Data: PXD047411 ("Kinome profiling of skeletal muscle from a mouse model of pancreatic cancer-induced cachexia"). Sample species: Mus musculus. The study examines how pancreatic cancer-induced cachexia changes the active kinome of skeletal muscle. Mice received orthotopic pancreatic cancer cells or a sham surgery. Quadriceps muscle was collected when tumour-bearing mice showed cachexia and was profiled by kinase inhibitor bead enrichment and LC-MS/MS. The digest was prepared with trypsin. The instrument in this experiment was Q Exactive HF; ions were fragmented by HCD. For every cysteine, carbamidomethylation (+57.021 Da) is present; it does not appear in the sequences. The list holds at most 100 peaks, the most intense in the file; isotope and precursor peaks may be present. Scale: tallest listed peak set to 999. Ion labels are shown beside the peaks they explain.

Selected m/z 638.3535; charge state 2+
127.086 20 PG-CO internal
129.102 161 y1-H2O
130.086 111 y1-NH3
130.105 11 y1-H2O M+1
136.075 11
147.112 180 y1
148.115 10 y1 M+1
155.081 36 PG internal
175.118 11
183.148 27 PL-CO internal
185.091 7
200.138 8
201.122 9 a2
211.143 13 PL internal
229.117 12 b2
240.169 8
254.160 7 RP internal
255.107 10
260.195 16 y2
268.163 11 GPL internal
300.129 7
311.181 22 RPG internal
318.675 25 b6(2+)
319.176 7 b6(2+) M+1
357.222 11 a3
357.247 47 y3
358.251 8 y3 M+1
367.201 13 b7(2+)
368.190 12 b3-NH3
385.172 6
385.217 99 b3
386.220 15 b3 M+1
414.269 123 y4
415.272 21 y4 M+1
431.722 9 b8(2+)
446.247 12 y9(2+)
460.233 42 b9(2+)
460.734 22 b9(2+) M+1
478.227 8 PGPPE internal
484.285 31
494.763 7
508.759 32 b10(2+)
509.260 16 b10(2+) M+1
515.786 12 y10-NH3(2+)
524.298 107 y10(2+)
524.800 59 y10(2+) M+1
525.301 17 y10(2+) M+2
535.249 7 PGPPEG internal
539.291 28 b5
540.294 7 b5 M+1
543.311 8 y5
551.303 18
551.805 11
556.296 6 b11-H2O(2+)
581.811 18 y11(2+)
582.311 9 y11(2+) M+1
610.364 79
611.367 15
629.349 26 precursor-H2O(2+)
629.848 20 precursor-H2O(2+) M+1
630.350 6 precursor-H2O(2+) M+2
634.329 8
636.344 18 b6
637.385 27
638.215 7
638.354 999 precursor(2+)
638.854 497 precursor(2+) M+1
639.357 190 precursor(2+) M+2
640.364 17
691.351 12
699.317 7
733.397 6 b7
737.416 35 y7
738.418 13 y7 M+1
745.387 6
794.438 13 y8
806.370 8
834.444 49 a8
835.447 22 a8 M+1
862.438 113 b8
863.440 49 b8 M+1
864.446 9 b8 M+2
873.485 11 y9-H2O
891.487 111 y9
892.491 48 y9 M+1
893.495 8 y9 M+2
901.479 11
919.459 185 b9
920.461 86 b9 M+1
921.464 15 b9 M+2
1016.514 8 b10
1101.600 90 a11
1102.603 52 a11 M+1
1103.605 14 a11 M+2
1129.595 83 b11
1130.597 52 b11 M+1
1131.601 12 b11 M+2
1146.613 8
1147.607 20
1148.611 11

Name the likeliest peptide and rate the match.
LDRPGPPEGPLK
Match probability: 0.99

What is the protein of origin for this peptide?
Titin (Ttn, A2ASS6), residues 26588 to 26599.

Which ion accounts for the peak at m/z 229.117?
m/z: 229.117 | Ion: b2 | Description: the first 2 residues (LD), charge 1+

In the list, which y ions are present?
y1, y2, y3, y4, y5, y7, y8, y9, y10 and y11.

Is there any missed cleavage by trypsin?
Missed sites: 0.